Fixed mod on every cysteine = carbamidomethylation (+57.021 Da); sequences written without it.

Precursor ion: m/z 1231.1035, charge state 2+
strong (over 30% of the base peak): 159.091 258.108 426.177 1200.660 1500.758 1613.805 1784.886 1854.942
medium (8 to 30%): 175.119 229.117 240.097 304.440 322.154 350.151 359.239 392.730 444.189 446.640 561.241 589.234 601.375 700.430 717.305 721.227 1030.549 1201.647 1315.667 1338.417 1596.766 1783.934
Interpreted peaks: 159.09 (immonium W), 175.12 (y1), 229.12 (int(EV)), 240.10 (b2-H2O), 258.11 (b2), 322.15 (int(WY-CO)), 350.15 (int(WY)), 359.24 (y3), 426.18 (b3-H2O), 444.19 (b3), 589.23 (b4-H2O), 601.38 (y5), 700.43 (y6), 717.31 (b6-H2O), 1030.55 (y9), 1200.66 (y11), 1315.67 (y12), 1596.77 (y15-NH3), 1613.81 (y15), 1783.93 (y17), 1854.94 (y18)
Ranking:
1. EQWYAGINPSDGINSEVLEAIR (0.99)
PTMs: none
Chemical formula: C108H165N29O37
Monoisotopic mass: 2460.1921 Da
Mass error: +0.1 ppm
Protein match: Mitotic interactor and substrate of PLK1 (MISP, Q8IVT2)
Protein's organism: Homo sapiens
Measured neutral mass: 2460.192 Da

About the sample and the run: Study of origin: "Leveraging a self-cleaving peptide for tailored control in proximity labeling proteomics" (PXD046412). This one is from Homo sapiens. Conditions of this sample: material: cells; extract: streptavidin pull-down of biotinylated proteins. Digestion: trypsin. Spectrometer: Q Exactive HF. Note that fragments of known charge are reported as if singly charged.